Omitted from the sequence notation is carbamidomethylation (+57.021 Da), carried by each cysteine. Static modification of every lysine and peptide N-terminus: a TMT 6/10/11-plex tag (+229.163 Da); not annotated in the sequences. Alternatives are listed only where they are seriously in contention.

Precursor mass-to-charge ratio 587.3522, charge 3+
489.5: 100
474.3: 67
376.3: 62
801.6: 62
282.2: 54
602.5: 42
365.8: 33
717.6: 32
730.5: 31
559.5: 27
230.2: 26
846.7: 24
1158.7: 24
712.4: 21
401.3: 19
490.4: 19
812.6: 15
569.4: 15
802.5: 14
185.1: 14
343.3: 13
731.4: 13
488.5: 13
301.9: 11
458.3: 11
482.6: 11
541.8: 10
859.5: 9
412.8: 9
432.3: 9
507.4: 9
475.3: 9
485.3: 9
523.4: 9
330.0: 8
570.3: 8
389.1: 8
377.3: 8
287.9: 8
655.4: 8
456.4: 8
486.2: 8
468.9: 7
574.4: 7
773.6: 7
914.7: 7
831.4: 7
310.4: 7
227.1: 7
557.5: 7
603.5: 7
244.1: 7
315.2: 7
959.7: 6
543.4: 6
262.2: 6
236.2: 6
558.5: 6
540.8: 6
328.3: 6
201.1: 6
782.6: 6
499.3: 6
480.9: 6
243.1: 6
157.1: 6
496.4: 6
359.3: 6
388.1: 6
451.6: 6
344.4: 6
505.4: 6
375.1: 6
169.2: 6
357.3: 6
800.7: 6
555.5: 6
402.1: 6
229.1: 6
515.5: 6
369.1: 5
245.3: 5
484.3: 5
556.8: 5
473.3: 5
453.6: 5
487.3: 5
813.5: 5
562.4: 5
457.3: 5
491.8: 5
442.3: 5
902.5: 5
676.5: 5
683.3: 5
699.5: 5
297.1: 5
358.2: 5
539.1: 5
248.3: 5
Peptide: MAGLQALEDIIK
Confidence in the match: high, 99%
Modified residues: only the fixed ones
Elemental formula: C73[13C]8H140N16[15N]2O22S
Bonds covered: 7 of 11
Protein match: HEAT repeat-containing protein 5B (HEATR5B, Q9P2D3)
Taxon: Homo sapiens
Peaks accounted for:
* 489.5 = y2+
* 376.3 = y1+
* 801.6 = b6+
* 602.5 = b4+ or y3+
* 365.8 = b5++
* 717.6 = y4+
* 730.5 = b5+
* 846.7 = y5+
* 1158.7 = b9+ or y8+
* 712.4 = b5-H2O+
* 401.3 = b6++
* 490.4 = y2+ M+1
* 802.5 = b6+ M+1
* 731.4 = b5+ M+1
* 301.9 = y3++ or b4++
* 432.3 = b2+
* 377.3 = y1+ M+1
* 914.7 = b7+
* 959.7 = y6+
* 699.5 = y4-H2O+

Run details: Material from Homo sapiens was analysed. Proteins were proteolysed with trypsin. Spectra from Orbitrap Fusion, fragmentation method HCD. Fragment masses are of low resolution, good to about 0.5 m/z.